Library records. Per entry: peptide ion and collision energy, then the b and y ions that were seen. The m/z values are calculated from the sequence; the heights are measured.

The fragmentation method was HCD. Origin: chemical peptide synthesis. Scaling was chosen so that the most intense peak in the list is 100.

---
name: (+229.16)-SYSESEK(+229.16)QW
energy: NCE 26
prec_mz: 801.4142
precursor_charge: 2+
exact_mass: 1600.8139
peaks:
  317.2022: 20  # b1
  635.3400: 40  # b7²⁺
  690.4136: 20  # y3
  696.3402: 20  # b4
  699.3693: 100  # b8²⁺
  906.4882: 20  # y5
  912.4148: 20  # b6
  1122.5629: 20  # y7
  1285.6262: 20  # y8

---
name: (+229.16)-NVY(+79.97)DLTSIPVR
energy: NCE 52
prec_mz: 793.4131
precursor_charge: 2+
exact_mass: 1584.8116
peaks:
  175.1190: 100  # y1
  274.1874: 6  # y2
  344.2131: 84  # b1
  371.2401: 40  # y3
  443.2816: 36  # b2
  484.3242: 7  # y4
  571.3562: 4  # y5
  672.4039: 2  # y6
  686.3112: 7  # b3
  785.4880: 7  # y7
  801.3381: 31  # b4
  914.4222: 2  # b5

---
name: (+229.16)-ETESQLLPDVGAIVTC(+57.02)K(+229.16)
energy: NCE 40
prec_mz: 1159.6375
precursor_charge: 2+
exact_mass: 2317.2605
peaks:
  359.2128: 31  # b1
  376.2757: 25  # y1
  460.2605: 17  # b2
  536.3064: 29  # y2
  589.3031: 31  # b3
  637.3541: 46  # y3
  676.3351: 32  # b4
  736.4225: 28  # y4
  804.3937: 100  # b5
  849.5065: 10  # y5
  917.4777: 74  # b6
  920.5436: 5  # y6
  977.5651: 13  # y7
  1030.5618: 35  # b7
  1076.6335: 12  # y8
  1191.6605: 4  # y9
  1242.6415: 7  # b9
  1288.7133: 31  # y10
  1341.7100: 2  # b10
  1398.7314: 2  # b11
  1401.7974: 5  # y11
  1469.7686: 2  # b12
  1514.8813: 2  # y12

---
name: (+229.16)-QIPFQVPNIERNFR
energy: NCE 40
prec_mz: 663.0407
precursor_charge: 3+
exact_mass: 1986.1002
peaks:
  120.0811: 9  # imm. F
  175.1190: 26  # y1
  296.6693: 9  # y4²⁺
  322.1874: 4  # y2
  358.2288: 76  # b1
  417.7327: 1  # y6²⁺
  436.2303: 10  # y3
  471.3128: 100  # b2
  474.7541: 2  # y7²⁺
  523.2805: 17  # y8²⁺
  568.3656: 4  # b3
  572.8147: 4  # y9²⁺
  592.3314: 5  # y4
  636.8440: 2  # y10²⁺
  710.3782: 4  # y11²⁺
  715.4340: 40  # b4
  721.3740: 2  # y5
  758.9046: 39  # y12²⁺
  776.4459: 2  # b11²⁺
  833.4673: 3  # b12²⁺
  843.4926: 27  # b5
  907.0015: 2  # b13²⁺
  942.5610: 6  # b6
  1045.5537: 20  # y8
  1144.6222: 5  # y9
  1272.6808: 2  # y10
  1516.8019: 3  # y12

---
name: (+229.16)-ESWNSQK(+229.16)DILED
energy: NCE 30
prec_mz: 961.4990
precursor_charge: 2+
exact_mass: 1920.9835
peaks:
  359.2128: 15  # b1
  446.2448: 8  # b2
  632.3242: 4  # b3
  659.8615: 11  # b7²⁺
  717.3749: 100  # b8²⁺
  746.3671: 6  # b4
  773.9169: 46  # b9²⁺
  830.4590: 50  # b10²⁺
  833.3991: 4  # b5
  894.9803: 61  # b11²⁺
  1089.5989: 2  # y7
  1176.6310: 4  # y8
  1290.6738: 3  # y9
  1433.7426: 2  # b8
  1476.7532: 2  # y10
  1563.7853: 4  # y11